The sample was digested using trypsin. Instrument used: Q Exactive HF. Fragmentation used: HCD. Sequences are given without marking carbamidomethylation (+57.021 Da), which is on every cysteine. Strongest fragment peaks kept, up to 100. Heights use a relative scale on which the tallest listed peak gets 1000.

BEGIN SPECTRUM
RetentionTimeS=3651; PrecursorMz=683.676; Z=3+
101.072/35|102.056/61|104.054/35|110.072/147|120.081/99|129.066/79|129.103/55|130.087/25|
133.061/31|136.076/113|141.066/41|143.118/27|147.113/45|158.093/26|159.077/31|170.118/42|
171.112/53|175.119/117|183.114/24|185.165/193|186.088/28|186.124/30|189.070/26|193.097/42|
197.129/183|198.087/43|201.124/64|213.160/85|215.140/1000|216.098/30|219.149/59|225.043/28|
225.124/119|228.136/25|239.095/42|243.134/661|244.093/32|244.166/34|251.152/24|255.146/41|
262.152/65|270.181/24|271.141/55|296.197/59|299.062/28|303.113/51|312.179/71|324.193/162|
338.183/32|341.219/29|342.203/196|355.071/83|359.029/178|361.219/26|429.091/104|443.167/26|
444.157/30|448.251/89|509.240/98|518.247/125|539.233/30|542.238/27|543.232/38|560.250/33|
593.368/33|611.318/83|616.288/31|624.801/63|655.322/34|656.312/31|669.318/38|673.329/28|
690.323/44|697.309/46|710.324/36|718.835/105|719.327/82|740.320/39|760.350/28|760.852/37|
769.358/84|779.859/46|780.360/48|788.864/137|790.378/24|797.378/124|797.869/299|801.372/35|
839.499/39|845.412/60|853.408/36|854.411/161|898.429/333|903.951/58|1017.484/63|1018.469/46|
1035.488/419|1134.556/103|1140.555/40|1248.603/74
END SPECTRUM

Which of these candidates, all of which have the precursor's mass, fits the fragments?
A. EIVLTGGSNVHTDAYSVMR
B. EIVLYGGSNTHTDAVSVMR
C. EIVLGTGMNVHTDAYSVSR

C fits best.

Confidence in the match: very strong, 99%
Annotation: {"102.056": "a1", "104.054": "immonium M", "110.072": "immonium H", "136.076": "immonium Y", "141.066": "int. GT-H2O", "143.118": "int. LG-CO", "158.093": "y1-NH3", "159.077": "int. GT", "171.112": "int. LG", "175.119": "y1", "185.165": "int. IV-CO", "189.070": "int. GM", "198.087": "int. GTG-H2O", "213.160": "int. IV", "215.140": "a2", "216.098": "int. GTG", "225.124": "b2-H2O", "243.134": "b2", "262.152": "y2", "270.181": "int. VLG", "303.113": "int. GMN", "324.193": "b3-H2O", "338.183": "int. VHT", "342.203": "b3", "361.219": "y3", "448.251": "y4", "509.240": "y9-H2O++", "518.247": "y9++", "611.318": "y5", "616.288": "y11-NH3++", "624.801": "y11++", "690.323": "y12++", "710.324": "y13-NH3++", "718.835": "y13++", "760.350": "y14-H2O++", "760.852": "y14-NH3++", "769.358": "y14++", "780.360": "y7-NH3", "788.864": "y15-H2O++", "797.378": "y7", "797.869": "y15++", "845.412": "y16-H2O++", "854.411": "y16++", "898.429": "y8", "903.951": "y17++", "1017.484": "y9-H2O", "1018.469": "y9-NH3", "1035.488": "y9", "1134.556": "y10", "1248.603": "y11"}